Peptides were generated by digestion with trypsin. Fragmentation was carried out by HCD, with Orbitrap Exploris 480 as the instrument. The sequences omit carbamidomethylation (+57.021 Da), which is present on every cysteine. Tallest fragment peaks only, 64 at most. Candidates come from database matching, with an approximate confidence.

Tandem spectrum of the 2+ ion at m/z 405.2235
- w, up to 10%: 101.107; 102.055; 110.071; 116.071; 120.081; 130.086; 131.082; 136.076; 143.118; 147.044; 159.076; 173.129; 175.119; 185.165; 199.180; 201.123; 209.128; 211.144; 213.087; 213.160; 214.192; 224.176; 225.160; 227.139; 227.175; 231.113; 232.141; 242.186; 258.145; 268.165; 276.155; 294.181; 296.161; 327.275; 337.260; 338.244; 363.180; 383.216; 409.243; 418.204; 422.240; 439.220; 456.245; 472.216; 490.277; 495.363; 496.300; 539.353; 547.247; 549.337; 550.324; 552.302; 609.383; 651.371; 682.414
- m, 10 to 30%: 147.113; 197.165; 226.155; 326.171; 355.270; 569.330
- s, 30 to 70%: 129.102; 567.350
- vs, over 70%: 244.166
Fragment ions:
101.107 imm(K)
102.055 imm(E)
129.102 y1-H2O
130.086 y1-NH3
131.082 a2
136.076 imm(Y)
147.113 y1
159.076 b2
258.145 b3
276.155 y2
439.220 y3
552.302 y4
651.371 y5
Proposed peptide: SAVIYEK
ID confidence: probable, 90%
Mods: none
Precursor error: -0.8 ppm
Backbone bonds with an ion: 5 of 6
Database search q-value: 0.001
Neutral mass: 808.432 Da
Probably mixed in: KILPDPK, 2+, precursor 405.76. Ions: b2 242.186, y2 244.166, b3 355.270, y4 456.245, b5 567.350, y5 569.330, y6 682.414